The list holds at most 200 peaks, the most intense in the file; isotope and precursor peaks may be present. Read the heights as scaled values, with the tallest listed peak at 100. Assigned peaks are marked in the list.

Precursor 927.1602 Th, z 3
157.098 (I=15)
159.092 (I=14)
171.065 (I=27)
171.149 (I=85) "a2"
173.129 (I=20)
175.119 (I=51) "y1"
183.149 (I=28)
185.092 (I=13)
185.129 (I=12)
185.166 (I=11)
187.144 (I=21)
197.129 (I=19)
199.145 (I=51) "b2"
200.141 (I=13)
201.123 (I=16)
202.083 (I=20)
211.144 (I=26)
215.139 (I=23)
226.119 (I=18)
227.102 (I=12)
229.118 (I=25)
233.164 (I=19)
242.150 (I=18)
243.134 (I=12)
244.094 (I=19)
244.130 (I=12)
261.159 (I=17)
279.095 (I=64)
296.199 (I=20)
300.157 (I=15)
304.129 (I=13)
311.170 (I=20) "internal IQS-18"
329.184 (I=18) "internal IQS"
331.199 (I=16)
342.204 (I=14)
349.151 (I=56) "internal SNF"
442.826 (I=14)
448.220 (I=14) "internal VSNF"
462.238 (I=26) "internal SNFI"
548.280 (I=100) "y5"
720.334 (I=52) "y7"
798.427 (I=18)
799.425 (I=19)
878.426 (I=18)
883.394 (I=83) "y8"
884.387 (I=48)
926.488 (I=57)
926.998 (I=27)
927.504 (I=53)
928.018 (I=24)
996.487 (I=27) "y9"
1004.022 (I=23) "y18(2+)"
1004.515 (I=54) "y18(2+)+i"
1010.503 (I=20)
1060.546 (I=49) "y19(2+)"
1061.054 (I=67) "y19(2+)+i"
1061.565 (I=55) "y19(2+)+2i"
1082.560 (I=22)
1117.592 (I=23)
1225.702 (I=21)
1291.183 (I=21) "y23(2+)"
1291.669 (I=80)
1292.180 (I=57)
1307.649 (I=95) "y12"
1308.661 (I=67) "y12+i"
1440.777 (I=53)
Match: VVSNFIIQSLQDKPLTIYGDGSQTR, probability 90%
Modified residues: none | Chemical formula: C123H199N33O40 | Precursor error: +1.3 ppm | Bond coverage: 9 of 24 | Source protein: UDP-glucuronate decarboxylase (DGD1, B8C113) | Location: 196-220 | Order not fixed by the main ion series: S3-I6, Q8-K13, P14-T16, G19-D20, G21-T24

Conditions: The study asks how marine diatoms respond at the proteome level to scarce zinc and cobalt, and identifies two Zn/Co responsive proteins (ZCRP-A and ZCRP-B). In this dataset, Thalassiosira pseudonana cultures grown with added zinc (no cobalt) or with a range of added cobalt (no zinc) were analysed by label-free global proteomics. Conditions of this sample: organism: Thalassiosira pseudonana; strain: CCMP1335; material: whole cells; treatment: cobalt added (no zinc); time: log phase; medium: EDTA-buffered trace metal seawater medium. Digestion of the proteins employed trypsin. These spectra were measured on Q Exactive.